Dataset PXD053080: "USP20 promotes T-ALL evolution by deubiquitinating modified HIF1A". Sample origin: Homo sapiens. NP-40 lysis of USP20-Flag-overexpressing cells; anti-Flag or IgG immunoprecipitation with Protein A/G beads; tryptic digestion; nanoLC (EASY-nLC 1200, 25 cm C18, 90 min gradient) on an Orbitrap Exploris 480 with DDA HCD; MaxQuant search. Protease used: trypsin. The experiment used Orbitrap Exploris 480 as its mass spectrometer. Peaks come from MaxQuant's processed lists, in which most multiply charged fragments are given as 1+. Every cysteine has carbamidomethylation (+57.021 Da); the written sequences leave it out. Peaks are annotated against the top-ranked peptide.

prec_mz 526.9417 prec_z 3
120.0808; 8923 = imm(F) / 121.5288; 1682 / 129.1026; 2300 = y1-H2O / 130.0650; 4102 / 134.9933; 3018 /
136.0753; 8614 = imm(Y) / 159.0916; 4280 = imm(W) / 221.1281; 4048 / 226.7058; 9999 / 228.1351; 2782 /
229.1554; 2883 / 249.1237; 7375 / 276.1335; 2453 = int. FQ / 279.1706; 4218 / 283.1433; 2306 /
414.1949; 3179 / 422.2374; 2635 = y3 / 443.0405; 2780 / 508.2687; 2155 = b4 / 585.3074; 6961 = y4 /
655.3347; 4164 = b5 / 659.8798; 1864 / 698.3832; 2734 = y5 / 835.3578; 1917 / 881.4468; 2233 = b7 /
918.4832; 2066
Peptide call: WLHAFPELYFQK [90%]
Calculated monoisotopic mass: 1577.8031 Da
Intensity explained: 47%
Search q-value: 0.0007
Species: Homo sapiens
Precursor neutral mass: 1577.803 Da
Specificity: one end was not made by the enzyme